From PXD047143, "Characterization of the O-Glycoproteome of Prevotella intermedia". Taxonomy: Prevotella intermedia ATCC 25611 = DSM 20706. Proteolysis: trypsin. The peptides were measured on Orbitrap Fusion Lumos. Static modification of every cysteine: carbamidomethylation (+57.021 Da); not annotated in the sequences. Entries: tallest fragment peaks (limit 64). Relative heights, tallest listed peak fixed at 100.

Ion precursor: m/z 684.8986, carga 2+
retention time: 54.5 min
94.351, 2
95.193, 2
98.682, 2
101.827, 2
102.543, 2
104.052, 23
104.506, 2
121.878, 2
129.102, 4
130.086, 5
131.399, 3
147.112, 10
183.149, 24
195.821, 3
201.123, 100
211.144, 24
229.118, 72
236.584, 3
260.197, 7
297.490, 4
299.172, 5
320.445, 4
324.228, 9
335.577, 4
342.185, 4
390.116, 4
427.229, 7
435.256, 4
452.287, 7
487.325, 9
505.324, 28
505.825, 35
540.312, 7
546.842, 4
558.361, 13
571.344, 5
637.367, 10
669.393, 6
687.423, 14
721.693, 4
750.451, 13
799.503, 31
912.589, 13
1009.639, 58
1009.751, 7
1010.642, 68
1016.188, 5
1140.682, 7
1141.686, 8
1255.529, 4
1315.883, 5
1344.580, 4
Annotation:
  147.112 y1
  260.197 y2
  487.325 y4
  558.361 y5
  799.503 y7
  912.589 y8
  1009.639 y9
  505.324 y9^2
  1140.682 y10
  229.118 b2
  129.102 y1-18
  130.086 y1-17
  669.393 y6-17
  201.123 a2
  183.149 internal PL-28
  211.144 internal PL
  299.172 internal ANL
  324.228 internal PLL
  342.185 internal IMP
  427.229 internal LQAN
  452.287 internal PLLQ
  637.367 internal PLLQAN
  104.052 imm(M)
  505.825 y9^2+i
  1010.642 y9+i
  1141.686 y10+i
Candidate: DIMPLLQANLIK
Estimated probability: 0.99
Modifications: none | Theoretical neutral mass: 1367.7847 Da | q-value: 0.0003 | Observed mass: 1367.783 Da